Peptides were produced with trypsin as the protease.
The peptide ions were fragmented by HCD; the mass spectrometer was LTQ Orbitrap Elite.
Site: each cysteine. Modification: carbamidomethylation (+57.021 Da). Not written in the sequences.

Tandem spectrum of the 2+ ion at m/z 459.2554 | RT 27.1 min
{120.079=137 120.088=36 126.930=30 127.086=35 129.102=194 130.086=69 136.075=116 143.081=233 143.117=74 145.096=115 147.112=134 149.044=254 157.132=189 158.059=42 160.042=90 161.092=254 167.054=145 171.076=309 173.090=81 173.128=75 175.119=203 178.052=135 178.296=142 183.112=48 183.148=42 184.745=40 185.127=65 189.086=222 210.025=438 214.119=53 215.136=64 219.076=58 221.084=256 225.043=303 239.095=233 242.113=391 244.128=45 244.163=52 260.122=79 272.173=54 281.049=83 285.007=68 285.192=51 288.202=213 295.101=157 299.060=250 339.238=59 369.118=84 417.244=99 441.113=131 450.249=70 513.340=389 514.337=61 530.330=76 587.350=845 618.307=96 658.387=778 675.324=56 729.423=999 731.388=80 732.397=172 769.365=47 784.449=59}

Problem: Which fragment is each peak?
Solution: [(175.12, "y1"), (288.20, "y2"), (417.24, "y3"), (530.33, "y4"), (587.35, "y5"), (658.39, "y6"), (729.42, "y7"), (189.09, "b2"), (260.12, "b3"), (171.08, "b2-H2O"), (242.11, "b3-H2O"), (161.09, "a2"), (450.25, "prec-H2O²⁺"), (143.08, "AA internal"), (145.10, "TA-CO internal"), (173.09, "TA internal"), (244.13, "TAA internal")]

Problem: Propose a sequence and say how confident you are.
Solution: {"STAAGIELR": 0.99}

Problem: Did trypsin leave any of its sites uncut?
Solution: Zero missed sites.